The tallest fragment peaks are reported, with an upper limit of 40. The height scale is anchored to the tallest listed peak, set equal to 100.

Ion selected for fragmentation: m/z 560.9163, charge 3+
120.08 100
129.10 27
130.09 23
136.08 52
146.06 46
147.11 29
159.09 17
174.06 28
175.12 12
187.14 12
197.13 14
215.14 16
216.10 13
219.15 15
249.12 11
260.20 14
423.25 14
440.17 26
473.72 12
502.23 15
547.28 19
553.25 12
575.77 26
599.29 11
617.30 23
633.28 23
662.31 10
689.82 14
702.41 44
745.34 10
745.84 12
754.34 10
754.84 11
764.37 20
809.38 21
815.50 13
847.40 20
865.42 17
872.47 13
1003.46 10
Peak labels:
- y1 +K, 147.11
- y4 +ERD, 547.28
- y5 +D, 662.31
- y6 +F, 809.38
- y7++ +H, 473.72
- y8 +G, 1003.46
- y8++, 502.23
- y9++ +F, 575.77
- y10++ +D, 633.28
- y11++ +L, 689.82
- y12++ +E, 754.34
- b1 +[Acetyl]-M, 174.06
- y1-H2O, 129.10
- y1-NH3, 130.09
- y12-H2O++, 745.34
- a1, 146.06
- immonium F, 120.08
- y12-H2O++ isotope, 745.84
- y12++ isotope, 754.84
Proposed peptide: [Acetyl]-MELDFGHFDERDK 0.99
Molecular formula: C73H105N19O25S
Precursor mass error: +1.2 ppm
Matched intensity: 54%
Cleavages seen: 10 of 12
Stretches of unproven order: E10-D12
Probable co-eluting peptide: DRPFTFTLGTGQVIK, 3+, precursor 560.64. Ions: y2 260.20, b5 617.30, y7 702.41, b6 764.37, y8 815.50, b7 865.42

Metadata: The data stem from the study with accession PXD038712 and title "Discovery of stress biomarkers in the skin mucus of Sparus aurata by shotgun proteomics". Source organism: Sparus aurata. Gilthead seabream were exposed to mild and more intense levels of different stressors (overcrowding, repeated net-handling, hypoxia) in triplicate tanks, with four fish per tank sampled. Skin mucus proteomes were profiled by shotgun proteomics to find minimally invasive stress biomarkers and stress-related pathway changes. Sample details: material: skin mucus; treatment: hypoxia. Proteolytic enzyme: trypsin. Mass spectrometer: Q Exactive.